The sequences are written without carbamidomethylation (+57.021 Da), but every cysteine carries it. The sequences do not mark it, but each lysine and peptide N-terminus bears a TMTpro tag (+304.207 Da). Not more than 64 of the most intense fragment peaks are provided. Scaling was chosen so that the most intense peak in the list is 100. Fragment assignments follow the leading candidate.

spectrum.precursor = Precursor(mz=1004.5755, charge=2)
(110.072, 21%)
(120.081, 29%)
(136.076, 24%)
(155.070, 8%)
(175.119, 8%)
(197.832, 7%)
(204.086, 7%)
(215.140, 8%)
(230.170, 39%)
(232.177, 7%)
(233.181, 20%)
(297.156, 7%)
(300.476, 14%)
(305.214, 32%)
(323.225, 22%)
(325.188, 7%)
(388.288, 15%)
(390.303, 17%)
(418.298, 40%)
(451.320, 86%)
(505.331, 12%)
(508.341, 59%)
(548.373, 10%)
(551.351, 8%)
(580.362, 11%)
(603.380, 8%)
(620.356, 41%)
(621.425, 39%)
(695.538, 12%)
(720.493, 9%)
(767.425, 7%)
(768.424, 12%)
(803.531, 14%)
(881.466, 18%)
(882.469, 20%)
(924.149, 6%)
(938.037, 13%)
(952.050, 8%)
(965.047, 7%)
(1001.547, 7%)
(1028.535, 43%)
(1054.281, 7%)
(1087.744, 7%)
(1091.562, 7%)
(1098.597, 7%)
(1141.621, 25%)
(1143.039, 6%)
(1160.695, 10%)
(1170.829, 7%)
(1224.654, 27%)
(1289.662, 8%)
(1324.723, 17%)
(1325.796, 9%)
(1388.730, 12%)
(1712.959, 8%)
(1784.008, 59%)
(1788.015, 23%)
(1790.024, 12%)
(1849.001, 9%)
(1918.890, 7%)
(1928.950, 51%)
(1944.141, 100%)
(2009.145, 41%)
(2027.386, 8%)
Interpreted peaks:
451.320: y1
508.341: y2
621.425: y3
720.493: y4
418.298: b1
505.331: b2
620.356: b3
767.425: b4
881.466: b5
1028.535: b6
1141.621: b7
803.531: y5-CH4SO
1224.654: b8-CH4SO
390.303: a1
120.081: Imm-F
305.214: whole tag
882.469: b5 M+1
Candidate sequences:
  LSDFNFLM[Oxidation]VLGK: 0.50
  ISDFNFLM[Oxidation]VLGK: 0.50
The sequence fits with Ile and with Leu.
Measured neutral mass: 2007.136 Da

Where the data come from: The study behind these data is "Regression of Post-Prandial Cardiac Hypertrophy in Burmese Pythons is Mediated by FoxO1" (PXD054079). The sample was obtained from Python bivittatus. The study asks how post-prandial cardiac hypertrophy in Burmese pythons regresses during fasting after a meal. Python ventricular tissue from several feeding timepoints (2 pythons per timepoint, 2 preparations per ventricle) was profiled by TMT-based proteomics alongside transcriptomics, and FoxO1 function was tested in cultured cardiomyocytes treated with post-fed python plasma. The sample: material: heart ventricle tissue; mixed: pooled feeding timepoints (TMT multiplex). Enzyme used for proteolysis: trypsin. Tandem mass spectra were obtained on Q Exactive HF-X. These are deconvoluted peaks, so an ion of higher charge, the precursor included, can appear at its 1+ m/z.